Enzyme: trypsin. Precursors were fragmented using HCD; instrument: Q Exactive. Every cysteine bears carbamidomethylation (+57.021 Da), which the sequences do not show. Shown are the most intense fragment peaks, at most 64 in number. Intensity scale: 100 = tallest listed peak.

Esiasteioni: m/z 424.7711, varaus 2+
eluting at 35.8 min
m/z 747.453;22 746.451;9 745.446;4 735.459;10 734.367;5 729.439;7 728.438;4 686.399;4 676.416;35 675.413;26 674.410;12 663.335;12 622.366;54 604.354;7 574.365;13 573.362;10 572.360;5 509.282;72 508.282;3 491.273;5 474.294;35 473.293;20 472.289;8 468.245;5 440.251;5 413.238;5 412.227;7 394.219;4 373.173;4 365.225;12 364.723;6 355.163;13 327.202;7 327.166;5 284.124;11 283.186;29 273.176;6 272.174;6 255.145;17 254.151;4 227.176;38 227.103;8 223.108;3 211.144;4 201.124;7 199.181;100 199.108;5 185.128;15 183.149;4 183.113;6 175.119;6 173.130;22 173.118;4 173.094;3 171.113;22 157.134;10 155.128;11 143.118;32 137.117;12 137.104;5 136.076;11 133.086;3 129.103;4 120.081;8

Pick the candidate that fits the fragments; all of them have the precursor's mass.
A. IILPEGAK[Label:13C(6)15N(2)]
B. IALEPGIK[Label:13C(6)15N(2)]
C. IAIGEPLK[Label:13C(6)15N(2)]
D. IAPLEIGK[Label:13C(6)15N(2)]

Chosen: A (IILPEGAK[Label:13C(6)15N(2)]). In terms of matched b and y ions, the counts are 8 for A, 3 for B, 3 for C and 3 for D.

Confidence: almost certain, 99%
Peak labels: y_1 at 155.128, y_3 at 283.186, y_4 at 412.227, y_5 at 509.282, y_5²⁺ at 255.145, y_6 at 622.366, y_7 at 735.459, b_2 at 227.176, y_1-H2O at 137.117, y_4-H2O at 394.219, y_5-H2O at 491.273, y_6-H2O at 604.354, a_2 at 199.181, internal LP-CO at 183.149, internal PE-CO at 199.108, internal LP at 211.144, internal PE at 227.103, internal PEG at 284.124, internal PEGA at 355.163